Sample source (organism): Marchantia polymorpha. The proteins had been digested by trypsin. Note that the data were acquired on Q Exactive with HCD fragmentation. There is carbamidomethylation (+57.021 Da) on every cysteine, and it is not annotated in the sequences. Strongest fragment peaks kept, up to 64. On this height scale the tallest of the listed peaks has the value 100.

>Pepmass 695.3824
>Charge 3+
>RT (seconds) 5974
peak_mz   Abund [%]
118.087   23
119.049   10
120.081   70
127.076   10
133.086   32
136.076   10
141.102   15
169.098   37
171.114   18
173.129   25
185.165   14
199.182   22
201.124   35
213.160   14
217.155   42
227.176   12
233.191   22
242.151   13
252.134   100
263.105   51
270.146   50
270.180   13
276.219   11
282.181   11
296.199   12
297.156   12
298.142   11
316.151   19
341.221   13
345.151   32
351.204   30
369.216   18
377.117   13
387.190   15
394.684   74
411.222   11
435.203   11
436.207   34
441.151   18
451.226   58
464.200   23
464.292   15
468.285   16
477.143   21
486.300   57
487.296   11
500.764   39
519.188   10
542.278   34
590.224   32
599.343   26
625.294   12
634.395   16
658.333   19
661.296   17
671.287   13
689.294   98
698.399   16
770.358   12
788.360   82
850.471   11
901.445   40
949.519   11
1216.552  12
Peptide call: M(+15.99)GGDAAAVVLVTDVAVLPATVV
Chance of being right: 0.90
PTMs: oxidation on M1; Precursor error: +0.9 ppm; Backbone bonds with an ion: 9 of 21; Protein's organism: Marchantia polymorpha; Precursor neutral mass: 2083.125 Da; Termini: one end was not made by the enzyme
Peak annotations: 118.087: y1, 217.155: y2, 242.151: internal AAV, 252.134: internal PAT-18, 270.146: internal PAT, 270.180: internal AVV, 282.181: internal LPA, 298.142: internal VTD-18, 316.151: internal VTD, 341.221: internal AAVV, 369.216: internal PATV, 377.117: b4, 387.190: internal TDVA, 468.285: y5-18, 486.300: y5, 519.188: b6, 590.224: b7, 625.294: b8-64, 661.296: a8, 671.287: b8-18, 689.294: b8, 770.358: b9-18, 788.360: b9, 901.445: b10